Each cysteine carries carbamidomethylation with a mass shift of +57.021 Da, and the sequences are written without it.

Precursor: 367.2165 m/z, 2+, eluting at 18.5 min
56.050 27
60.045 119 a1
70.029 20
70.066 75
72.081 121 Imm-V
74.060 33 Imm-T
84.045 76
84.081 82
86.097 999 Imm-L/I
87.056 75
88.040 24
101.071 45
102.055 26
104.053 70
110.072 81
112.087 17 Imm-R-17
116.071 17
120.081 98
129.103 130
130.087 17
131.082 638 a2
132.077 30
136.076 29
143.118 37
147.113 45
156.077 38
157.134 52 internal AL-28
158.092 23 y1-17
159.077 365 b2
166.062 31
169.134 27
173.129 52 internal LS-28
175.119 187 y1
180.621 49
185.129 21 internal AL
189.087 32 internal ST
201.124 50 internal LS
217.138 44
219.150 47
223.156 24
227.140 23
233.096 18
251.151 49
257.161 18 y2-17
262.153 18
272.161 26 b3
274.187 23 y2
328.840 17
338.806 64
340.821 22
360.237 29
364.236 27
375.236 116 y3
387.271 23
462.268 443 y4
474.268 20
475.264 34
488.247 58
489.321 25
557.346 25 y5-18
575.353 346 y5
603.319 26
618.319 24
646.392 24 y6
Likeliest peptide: SALSTVR
Probability correct: 98%
Modifications: none
Precursor mass error: +7.4 ppm
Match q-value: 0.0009
Precursor neutral mass: 732.418 Da
Order taken from the database: none

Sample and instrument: The sample under study is from Mus musculus. The enzyme used for digestion was trypsin. The instrument was Q Exactive, and the fragmentation method was HCD.